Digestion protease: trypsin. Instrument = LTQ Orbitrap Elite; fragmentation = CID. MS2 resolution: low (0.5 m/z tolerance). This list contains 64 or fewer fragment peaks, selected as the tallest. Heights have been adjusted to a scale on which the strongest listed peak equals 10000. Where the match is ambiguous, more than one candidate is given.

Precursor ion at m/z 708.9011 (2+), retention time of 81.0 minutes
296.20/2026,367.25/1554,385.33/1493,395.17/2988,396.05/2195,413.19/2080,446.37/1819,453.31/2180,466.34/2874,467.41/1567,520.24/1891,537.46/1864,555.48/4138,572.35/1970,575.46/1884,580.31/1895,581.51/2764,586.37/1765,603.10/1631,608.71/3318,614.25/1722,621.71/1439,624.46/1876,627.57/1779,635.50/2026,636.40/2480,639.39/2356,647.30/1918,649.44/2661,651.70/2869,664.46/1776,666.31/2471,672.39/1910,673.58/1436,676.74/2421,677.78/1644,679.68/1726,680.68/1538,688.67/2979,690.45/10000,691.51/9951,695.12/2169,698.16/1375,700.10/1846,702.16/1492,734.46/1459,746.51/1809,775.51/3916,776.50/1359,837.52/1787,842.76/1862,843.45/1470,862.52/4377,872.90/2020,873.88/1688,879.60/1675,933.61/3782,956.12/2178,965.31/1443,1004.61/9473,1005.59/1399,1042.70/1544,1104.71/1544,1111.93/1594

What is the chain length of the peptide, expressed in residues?
Peptide length = 14 residues.

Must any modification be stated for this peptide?
No modifications to list.

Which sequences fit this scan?
VTLVAASSLEAEVK
Match confidence: 99%
Also possible: none

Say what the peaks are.
1004.61 → y(10)
862.52 → y(8)
555.48 → b(6)
775.51 → y(7)
933.61 → y(9)
608.71 → y(12)^2
466.34 → b(5)-H2O
296.20 → b(3)-H2O
575.46 → y(5)
624.46 → b(7)-H2O
537.46 → b(6)-H2O
700.10 → p-H2O^2
446.37 → y(4)
1042.70 → b(11)
385.33 → a(4)
1005.59 → y(10) 13C
776.50 → y(7) 13C

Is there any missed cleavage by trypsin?
Zero missed sites.

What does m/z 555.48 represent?
For m/z 555.48, the assignment is b(6): the first 6 residues (VTLVAA), charge 1+.

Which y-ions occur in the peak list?
y4, y5, y7, y8, y9, y10 and y12.